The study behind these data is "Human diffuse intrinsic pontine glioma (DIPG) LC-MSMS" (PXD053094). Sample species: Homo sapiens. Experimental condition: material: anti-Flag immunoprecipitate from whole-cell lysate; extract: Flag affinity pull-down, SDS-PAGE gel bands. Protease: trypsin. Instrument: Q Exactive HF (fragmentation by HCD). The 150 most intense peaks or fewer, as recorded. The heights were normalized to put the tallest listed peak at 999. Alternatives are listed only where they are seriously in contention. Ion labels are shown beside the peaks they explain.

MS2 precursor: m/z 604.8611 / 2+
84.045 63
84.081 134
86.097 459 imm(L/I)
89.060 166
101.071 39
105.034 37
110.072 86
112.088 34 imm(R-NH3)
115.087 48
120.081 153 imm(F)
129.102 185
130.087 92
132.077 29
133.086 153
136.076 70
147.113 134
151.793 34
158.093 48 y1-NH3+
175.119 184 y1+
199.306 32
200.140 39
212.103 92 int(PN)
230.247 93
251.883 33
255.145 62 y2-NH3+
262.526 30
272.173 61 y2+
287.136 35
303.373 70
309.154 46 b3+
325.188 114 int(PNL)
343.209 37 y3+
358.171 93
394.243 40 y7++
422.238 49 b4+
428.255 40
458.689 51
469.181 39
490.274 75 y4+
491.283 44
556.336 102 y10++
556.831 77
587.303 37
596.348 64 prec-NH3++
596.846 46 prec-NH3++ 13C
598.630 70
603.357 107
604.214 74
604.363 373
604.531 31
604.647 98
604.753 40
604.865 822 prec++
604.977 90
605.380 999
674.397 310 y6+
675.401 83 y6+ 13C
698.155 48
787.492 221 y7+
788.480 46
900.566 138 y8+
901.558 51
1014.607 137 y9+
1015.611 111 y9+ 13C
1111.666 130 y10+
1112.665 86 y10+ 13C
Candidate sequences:
#1 PPNLLALFAPR [99%]
Calculated monoisotopic mass: 1207.7077 Da
Explained intensity: 48%
Bonds covered: 9 of 10
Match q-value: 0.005
Organism: Homo sapiens
Observed mass: 1207.708 Da